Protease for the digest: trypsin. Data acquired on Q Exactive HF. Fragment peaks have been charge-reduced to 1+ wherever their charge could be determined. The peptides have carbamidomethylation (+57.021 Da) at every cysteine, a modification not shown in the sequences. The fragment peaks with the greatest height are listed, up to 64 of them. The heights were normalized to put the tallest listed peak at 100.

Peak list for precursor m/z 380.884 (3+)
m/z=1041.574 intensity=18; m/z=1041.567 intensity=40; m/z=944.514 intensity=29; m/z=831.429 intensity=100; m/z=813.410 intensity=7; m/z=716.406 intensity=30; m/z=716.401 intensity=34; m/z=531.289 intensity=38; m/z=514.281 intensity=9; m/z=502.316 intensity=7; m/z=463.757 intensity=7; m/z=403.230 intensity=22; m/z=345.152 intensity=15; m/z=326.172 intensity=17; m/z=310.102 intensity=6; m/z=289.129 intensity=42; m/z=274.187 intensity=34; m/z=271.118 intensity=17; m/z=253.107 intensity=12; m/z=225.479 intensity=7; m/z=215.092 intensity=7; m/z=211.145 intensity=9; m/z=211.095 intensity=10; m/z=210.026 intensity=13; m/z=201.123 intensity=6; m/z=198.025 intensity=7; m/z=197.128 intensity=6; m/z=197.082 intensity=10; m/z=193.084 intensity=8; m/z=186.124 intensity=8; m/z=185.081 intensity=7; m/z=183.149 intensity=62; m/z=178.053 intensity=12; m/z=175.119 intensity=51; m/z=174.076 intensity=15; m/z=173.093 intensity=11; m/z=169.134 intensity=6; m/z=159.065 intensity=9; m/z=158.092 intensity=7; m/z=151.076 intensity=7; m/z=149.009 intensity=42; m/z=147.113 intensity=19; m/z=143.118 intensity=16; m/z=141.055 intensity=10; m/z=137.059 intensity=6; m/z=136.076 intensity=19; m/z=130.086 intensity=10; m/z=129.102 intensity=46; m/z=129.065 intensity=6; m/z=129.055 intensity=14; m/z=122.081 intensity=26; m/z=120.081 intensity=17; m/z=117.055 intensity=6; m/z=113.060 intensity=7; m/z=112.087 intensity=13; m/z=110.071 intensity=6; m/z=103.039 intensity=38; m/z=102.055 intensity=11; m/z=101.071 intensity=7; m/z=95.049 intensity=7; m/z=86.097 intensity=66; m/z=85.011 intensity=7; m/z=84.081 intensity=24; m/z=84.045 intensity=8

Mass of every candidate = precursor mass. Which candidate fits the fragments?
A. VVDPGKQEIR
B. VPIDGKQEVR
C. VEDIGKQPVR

B; VPIDGKQEVR. Ion matches (b and y): 2 for A, 9 for B and 4 for C.

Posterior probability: 99%
Assigned peaks:
* 84.05 = Imm-E-H2O
* 84.08 = Imm-K-NH3
* 86.10 = Imm-L/I
* 101.07 = Imm-Q
* 102.06 = Imm-E
* 112.09 = Imm-R-NH3
* 158.09 = y1-NH3
* 169.13 = a2
* 175.12 = y1
* 197.13 = b2
* 274.19 = y2
* 326.17 = PID internal
* 403.23 = y3
* 463.76 = y8-H2O++
* 531.29 = y4
* 716.41 = y6
* 831.43 = y7
* 944.51 = y8
* 1041.57 = y9